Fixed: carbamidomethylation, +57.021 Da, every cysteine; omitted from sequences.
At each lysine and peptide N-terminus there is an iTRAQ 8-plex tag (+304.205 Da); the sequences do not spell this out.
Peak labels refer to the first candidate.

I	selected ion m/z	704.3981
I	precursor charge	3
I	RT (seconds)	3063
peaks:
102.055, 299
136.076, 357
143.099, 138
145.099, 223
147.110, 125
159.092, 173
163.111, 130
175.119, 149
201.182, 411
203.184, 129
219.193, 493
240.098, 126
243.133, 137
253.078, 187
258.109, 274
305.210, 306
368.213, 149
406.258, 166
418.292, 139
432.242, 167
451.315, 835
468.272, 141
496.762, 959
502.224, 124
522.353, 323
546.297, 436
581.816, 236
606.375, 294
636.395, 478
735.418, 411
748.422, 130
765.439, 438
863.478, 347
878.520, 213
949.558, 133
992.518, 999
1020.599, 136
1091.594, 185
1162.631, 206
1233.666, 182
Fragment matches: 102.06 = E immonium, 240.10 = internal EQ-H2O, 243.13 = internal LE, 258.11 = internal EQ, 305.21 = whole tag, 406.26 = b1, 451.32 = y1, 522.35 = y2, 606.38 = b3, 636.40 = y3, 735.42 = b4, 748.42 = y4-NH3, 765.44 = y4, 863.48 = b5, 878.52 = y5, 949.56 = y6, 992.52 = b6, 1020.60 = y7, 1091.59 = b7, 1162.63 = b8, 1233.67 = b9
Peptide matches:
#1 TSLEQEVAALENAK, probability 99%
Modifications: only the fixed ones; Monoisotopic mass: 2110.1731 Da; Error: -0.3 ppm; Share of listed intensity explained: 58%; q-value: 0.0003; Protein match: Uncharacterized protein (C7M84_021292, A0A423S9X4); Protein's organism: Penaeus vannamei; Order not fixed by the main ion series: S2-L3

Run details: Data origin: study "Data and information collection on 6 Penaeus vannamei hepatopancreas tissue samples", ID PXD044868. The biological material was derived from Penaeus vannamei. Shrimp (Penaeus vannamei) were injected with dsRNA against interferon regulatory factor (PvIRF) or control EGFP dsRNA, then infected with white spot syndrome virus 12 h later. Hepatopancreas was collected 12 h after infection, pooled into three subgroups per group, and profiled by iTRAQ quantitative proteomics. Recorded for this sample: material: hepatopancreas; treatment: white spot syndrome virus infection; time: 12 h post infection. The proteins were cleaved with trypsin. Instrument of acquisition: Q Exactive HF.